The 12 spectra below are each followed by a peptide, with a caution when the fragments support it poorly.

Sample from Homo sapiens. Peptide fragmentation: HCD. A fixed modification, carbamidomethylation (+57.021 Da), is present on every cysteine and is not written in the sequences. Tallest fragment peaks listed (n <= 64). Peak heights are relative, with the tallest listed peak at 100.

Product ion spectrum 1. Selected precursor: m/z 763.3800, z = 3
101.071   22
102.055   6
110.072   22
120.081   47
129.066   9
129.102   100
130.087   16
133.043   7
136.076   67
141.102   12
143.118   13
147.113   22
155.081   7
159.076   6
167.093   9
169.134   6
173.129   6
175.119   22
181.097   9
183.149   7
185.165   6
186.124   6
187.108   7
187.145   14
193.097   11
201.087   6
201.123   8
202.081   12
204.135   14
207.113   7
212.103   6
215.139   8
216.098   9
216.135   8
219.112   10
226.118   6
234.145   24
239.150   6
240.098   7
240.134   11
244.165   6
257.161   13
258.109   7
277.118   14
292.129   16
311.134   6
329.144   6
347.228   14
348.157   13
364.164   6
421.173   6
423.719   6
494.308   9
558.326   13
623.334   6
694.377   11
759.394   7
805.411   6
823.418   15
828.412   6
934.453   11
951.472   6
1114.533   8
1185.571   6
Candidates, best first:
  KQTTVSNSQQAYQEAFEISK at M+1	90%
Fragment matches:
y1	147.113
y2	234.145
y3	347.228
y5	623.334
y6	694.377
y7	823.418
y8	951.472
y9	1114.533
y10	1185.571
b2	257.161
b5	558.326
b7	759.394
b8^2	423.719
y1-18	129.102
y1-17	130.087
y2-18	216.135
y7-18	805.411
y8-17	934.453
b2-18	239.150
b2-17	240.134
b2-18^2	120.081
b8-18	828.412
int. TV-28	173.129
int. VS	187.108
int. EA	201.087
int. TV	201.123
int. SN	202.081
int. SQ	216.098
int. AF	219.112
int. QE-18	240.098
int. QE	258.109
int. FE	277.118
int. YQ	292.129
int. QEA-18	311.134
int. QEA	329.144
int. EAF	348.157
int. YQE	421.173
immonium Q	101.071
immonium E	102.055
immonium Y	136.076

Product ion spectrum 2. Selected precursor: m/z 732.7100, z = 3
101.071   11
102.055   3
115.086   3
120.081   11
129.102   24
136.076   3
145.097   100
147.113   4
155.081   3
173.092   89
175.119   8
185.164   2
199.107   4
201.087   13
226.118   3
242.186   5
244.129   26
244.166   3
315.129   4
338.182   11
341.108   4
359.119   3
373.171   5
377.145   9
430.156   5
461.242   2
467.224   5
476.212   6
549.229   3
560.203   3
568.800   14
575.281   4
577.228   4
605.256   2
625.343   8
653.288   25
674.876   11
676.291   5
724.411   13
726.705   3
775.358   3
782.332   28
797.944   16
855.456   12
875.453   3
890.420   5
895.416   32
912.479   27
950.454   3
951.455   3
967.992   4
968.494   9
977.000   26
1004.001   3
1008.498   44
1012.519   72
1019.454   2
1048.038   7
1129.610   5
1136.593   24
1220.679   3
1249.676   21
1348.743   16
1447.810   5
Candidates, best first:
  TAAENDFVVLKKDVDAAYLN	99%
Fragment matches:
y9	1008.498
y10	1136.593
y10^2	568.800
y11	1249.676
y11^2	625.343
y12	1348.743
y12^2	674.876
y13	1447.810
y13^2	724.411
y14^2	797.944
y15^2	855.456
y16^2	912.479
y17^2	977.000
y18^2	1012.519
y19^2	1048.038
b2	173.092
b3	244.129
b4	373.171
y17-18^2	967.992
y17-17^2	968.494
y18-17^2	1004.001
b2-18	155.081
b3-18	226.118
a2	145.097
precursor-18^3	726.705
int. AE	201.087
int. LK	242.186
int. AEN	315.129
int. END-18	341.108
int. END	359.119
int. NDF	377.145
int. AEND	430.156
int. DFVV	461.242
int. NDFV	476.212
immonium E	102.055
immonium F	120.081
immonium Y	136.076

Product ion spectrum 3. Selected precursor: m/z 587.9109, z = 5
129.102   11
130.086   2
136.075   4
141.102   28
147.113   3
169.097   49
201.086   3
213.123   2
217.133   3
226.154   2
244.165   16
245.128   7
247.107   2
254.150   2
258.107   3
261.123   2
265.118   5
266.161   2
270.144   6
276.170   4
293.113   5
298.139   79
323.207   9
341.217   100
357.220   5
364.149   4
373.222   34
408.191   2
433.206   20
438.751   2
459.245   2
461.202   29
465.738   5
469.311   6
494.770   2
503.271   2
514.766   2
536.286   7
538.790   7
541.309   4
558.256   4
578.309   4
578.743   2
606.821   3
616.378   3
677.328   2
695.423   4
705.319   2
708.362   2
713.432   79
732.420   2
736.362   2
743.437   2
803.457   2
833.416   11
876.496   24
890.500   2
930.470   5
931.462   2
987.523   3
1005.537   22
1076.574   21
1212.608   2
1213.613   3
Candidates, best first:
  NPPYDKGAFRIEINFPAEYPFKPPK	90%
Fragment matches:
y1	147.113
y2	244.165
y3	341.217
y4	469.311
y5	616.378
y6	713.432
y6^2	357.220
y7	876.496
y7^2	438.751
y8	1005.537
y8^2	503.271
y9	1076.574
y9^2	538.790
b16^2	930.470
y1-18	129.102
y1-17	130.086
y2-18	226.154
y3-18	323.207
y8-18	987.523
y10-18^2	578.309
int. PA-28	141.102
int. PA	169.097
int. AE	201.086
int. FP-28	217.133
int. FP	245.128
int. PY	261.123
int. EY-28	265.118
int. FK	276.170
int. EY	293.113
int. PAE	298.139
int. AEY	364.149
int. PFK	373.222
int. YPF	408.191
int. PAEY	461.202
int. YPFK	536.286
int. PAEYP	558.256
int. PAEYPF	705.319
immonium Y	136.075

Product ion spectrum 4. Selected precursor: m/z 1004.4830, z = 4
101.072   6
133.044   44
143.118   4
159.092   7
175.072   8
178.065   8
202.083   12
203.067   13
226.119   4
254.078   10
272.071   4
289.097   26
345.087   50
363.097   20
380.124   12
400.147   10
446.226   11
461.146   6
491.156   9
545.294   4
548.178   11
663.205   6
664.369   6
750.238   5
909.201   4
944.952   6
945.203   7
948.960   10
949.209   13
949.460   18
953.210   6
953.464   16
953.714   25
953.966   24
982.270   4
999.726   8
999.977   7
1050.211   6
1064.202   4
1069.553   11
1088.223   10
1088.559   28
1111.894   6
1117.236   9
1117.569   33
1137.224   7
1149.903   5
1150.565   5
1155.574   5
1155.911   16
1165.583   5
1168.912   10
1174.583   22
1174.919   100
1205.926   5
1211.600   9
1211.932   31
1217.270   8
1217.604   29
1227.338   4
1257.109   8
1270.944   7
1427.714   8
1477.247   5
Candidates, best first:
  DSCKGDSGGPLSCHIDGVWIQTGVVSWGLECGKSLPGV	60%
Fragment matches:
y26^2	1427.714
y36^4	953.966
b2	203.067
b3	363.097
b3-18	345.087
a2	175.072
precursor-18^4	999.977
immonium Q	101.072
immonium C(cam)	133.044
immonium W	159.092

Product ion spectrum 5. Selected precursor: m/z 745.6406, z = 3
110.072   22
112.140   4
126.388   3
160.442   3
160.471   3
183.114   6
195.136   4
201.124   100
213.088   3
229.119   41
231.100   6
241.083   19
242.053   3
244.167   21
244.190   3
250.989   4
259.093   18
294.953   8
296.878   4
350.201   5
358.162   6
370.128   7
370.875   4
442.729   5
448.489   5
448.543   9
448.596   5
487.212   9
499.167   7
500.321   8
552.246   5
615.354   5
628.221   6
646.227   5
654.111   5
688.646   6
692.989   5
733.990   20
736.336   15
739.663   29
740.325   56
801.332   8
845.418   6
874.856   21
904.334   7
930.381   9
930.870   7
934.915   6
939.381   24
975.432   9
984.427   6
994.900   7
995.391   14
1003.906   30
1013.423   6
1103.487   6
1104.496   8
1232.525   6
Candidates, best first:
  DLEEEEEEEEEDDDQKPK	90%
Fragment matches:
y2	244.167
y4	500.321
y5	615.354
y9	1103.487
y9^2	552.246
y10	1232.525
y14^2	874.856
y15^2	939.381
y16^2	1003.906
b2	229.119
b3	358.162
b4	487.212
y13-18^2	801.332
y15-18^2	930.381
y15-17^2	930.870
y16-18^2	994.900
y16-17^2	995.391
a2	201.124
int. EE-28	231.100
int. EE-18	241.083
int. EE	259.093

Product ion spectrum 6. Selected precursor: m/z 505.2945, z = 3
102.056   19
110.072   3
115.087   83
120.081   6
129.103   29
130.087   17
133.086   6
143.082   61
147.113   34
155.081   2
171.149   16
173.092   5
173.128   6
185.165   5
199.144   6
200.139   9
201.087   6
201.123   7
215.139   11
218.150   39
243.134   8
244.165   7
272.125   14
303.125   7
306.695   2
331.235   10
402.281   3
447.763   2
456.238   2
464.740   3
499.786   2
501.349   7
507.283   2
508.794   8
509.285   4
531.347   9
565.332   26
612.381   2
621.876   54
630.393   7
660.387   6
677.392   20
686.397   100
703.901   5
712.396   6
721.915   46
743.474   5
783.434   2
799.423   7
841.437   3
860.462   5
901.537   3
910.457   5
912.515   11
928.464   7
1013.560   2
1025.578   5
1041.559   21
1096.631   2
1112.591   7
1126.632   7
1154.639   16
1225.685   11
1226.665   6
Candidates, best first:
  AAELLREAESLIAK	99%
Fragment matches:
y1	147.113
y2	218.150
y3	331.235
y5	531.347
y9^2	508.794
y10^2	565.332
y11^2	621.876
y12^2	686.397
y13^2	721.915
b2	143.082
b3	272.125
b7	783.434
y1-18	129.103
y1-17	130.087
y2-18	200.139
y2-17	201.123
y9-18^2	499.786
y12-18^2	677.392
a2	115.087
int. AE-28	173.092
int. AE	201.087
int. EL-28	215.139
int. EL	243.134
immonium E	102.056

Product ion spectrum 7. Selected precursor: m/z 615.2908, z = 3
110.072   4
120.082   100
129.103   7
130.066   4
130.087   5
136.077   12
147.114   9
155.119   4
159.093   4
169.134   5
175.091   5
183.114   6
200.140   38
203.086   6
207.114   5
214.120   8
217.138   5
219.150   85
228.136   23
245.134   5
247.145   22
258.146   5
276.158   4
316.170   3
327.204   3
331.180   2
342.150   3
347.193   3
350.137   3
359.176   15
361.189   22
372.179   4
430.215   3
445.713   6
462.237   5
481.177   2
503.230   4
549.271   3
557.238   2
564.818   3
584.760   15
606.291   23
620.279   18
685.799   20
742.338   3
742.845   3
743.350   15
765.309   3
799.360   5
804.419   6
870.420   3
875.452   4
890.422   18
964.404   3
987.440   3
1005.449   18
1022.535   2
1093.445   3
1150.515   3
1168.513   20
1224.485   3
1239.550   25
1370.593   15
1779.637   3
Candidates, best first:
  FVNLMAYDFHGSWEK	99%
Fragment matches:
y1	147.114
y2	276.158
y3	462.237
y4	549.271
y5	606.291
y6	743.350
y6^2	372.179
y7	890.422
y7^2	445.713
y8	1005.449
y8^2	503.230
y9	1168.513
y9^2	584.760
y10	1239.550
y10^2	620.279
y11	1370.593
y11^2	685.799
y12^2	742.338
y13^2	799.360
b2	247.145
b3	361.189
y1-18	129.103
y1-17	130.087
y2-18	258.146
y8-18	987.440
a2	219.150
int. MA-28	175.091
int. NL-28	200.140
int. MA	203.086
int. VN	214.120
int. LM-28	217.138
int. NL	228.136
int. LM	245.134
int. LMA	316.170
int. VNL	327.204
int. AYD	350.137
int. NLM	359.176
int. NLMA	430.215
int. MAYD	481.177
immonium H	110.072
immonium F	120.082
immonium Y	136.077
immonium W	159.093
y12^2 13C	742.845

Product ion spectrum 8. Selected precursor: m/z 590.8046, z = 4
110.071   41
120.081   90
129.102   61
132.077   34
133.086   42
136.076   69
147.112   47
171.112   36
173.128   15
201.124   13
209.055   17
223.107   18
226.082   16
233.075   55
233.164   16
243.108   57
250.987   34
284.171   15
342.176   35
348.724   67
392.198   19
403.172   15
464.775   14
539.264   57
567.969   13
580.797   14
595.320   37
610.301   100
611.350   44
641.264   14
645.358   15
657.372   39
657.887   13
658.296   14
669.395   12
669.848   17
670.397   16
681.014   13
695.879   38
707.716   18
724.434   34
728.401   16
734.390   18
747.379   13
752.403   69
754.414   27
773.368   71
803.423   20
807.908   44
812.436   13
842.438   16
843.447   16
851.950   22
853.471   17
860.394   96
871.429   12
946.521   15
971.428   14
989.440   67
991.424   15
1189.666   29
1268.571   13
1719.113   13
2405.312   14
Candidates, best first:
  KQRDKVSSKNSLESYAFNMK	90%
Fragment matches:
y1	147.112
y3	392.198
y4	539.264
y5	610.301
y6	773.368
y7	860.394
y8	989.440
y1-18	129.102
y8-18	971.428
b2-18^2	120.081
immonium Y	136.076

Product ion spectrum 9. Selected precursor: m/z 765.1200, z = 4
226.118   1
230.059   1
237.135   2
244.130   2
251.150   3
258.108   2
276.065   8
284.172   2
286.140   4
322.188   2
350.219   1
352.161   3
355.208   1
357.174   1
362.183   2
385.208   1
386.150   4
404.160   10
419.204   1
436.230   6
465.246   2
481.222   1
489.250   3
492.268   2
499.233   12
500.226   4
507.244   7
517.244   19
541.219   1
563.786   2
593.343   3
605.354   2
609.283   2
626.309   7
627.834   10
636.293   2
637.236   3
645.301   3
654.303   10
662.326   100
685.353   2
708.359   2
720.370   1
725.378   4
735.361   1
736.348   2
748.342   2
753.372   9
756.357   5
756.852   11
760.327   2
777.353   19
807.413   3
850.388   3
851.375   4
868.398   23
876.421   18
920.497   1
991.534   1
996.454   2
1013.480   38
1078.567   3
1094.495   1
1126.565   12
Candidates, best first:
  DN[Deamidated]LKGTFATLSELHCDKLHVDPENFR	80%
  DNLKGTFATLSELHCDKLHVDPENFR at M+1	10%
Either deamidation, or the instrument picked a heavier isotope.
Fragment matches (top candidate):
y2	322.188
y3	436.230
y5	662.326
y6	777.353
y7	876.421
y8	1013.480
y8^2	507.244
y9	1126.565
y9^2	563.786
y10^2	627.834
y11^2	685.353
y3-17	419.204
y5-17	645.301
y6-17	760.327
y8-17	996.454
y12-18^2	756.357
y12-17^2	756.852
int. HV	237.135
int. DK	244.130
int. LH	251.150
int. CD	276.065
int. LHV	350.219
int. HVD	352.161
int. CDK	404.160
int. LHVD	465.246
int. CDKL	517.244
int. HCDK	541.219

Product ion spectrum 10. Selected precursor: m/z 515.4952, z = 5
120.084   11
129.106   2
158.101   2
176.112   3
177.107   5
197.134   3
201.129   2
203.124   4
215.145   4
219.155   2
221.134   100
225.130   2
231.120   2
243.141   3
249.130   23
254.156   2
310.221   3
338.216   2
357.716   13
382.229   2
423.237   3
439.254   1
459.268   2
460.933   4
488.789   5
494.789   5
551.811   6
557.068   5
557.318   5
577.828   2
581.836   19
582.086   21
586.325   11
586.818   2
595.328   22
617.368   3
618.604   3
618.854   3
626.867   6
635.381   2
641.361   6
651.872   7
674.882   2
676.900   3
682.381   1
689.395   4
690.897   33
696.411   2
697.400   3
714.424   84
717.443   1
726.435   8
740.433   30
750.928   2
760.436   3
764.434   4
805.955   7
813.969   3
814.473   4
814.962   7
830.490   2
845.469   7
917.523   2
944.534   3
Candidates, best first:
  KNKEIFLRELISNASDALDKIR	60%
Fragment matches:
y8	917.523
b2	243.141
b6	760.436

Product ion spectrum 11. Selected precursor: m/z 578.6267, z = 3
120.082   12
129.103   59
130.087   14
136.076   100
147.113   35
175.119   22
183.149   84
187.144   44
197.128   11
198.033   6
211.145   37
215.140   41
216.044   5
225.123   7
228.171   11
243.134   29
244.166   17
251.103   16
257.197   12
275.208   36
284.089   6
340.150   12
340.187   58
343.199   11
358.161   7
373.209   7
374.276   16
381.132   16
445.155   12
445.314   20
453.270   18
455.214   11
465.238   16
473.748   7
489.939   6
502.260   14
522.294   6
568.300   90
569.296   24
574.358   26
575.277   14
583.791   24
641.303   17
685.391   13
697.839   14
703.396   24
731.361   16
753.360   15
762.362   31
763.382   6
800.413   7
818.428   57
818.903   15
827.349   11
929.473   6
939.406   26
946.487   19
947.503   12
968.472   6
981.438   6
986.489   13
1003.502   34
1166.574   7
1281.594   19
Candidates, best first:
  PLEIDYGQDEEAVKK	99%
Fragment matches:
y1	147.113
y2	275.208
y3	374.276
y4	445.314
y5	574.358
y6	703.396
y7	818.428
y8	946.487
y8^2	473.748
y9	1003.502
y9^2	502.260
y10	1166.574
y10^2	583.791
y11	1281.594
y11^2	641.303
y12^2	697.839
y13^2	762.362
y14^2	818.903
b2	211.145
b3	340.187
b4	453.270
b5	568.300
b6	731.361
y1-18	129.103
y1-17	130.087
y2-18	257.197
y6-18	685.391
y6-18^2	343.199
y7-18	800.413
y8-17	929.473
y8-17^2	465.238
y9-17	986.489
y10-17^2	575.277
y13-18^2	753.360
a2	183.149
int. LE-28	215.140
int. LE-18	225.123
int. VK	228.171
int. LE	243.134
int. EID-18	340.150
int. EID	358.161
int. DEEA	445.155
immonium Y	136.076

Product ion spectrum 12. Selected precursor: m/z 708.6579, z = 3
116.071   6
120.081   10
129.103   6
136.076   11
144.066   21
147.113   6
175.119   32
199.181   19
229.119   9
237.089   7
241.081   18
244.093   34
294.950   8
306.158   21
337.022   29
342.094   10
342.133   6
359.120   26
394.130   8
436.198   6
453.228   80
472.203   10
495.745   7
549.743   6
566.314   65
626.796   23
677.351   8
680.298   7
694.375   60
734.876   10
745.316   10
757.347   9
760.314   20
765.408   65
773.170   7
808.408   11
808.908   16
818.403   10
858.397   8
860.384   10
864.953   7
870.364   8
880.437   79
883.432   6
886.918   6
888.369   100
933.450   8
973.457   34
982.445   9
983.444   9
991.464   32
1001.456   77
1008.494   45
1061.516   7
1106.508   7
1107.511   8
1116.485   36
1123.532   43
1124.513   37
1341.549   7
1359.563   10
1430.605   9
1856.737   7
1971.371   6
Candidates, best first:
  [Acetyl]-TDTERDQIDQDAQIFMR	99%
Fragment matches:
y1	175.119
y2	306.158
y3	453.228
y4	566.314
y5	694.375
y6	765.408
y7	880.437
y8	1008.494
y9	1123.532
y13^2	818.403
y15^2	933.450
b1	144.066
b6	760.314
b7	888.369
b8	1001.456
b9	1116.485
b11	1359.563
b11^2	680.298
b12	1430.605
y3-17	436.198
y5-17	677.351
y8-17	991.464
y8-18^2	495.745
y9-17	1106.508
y16-17^2	982.445
b2-18	241.081
b3-18	342.133
b7-18	870.364
b8-18	983.444
b9-18^2	549.743
b11-18	1341.549
a1	116.071
a8	973.457
int. ID	229.119
int. DQ	244.093
int. DQD	359.120
int. DQID	472.203
immonium F	120.081
y9-17 13C	1107.511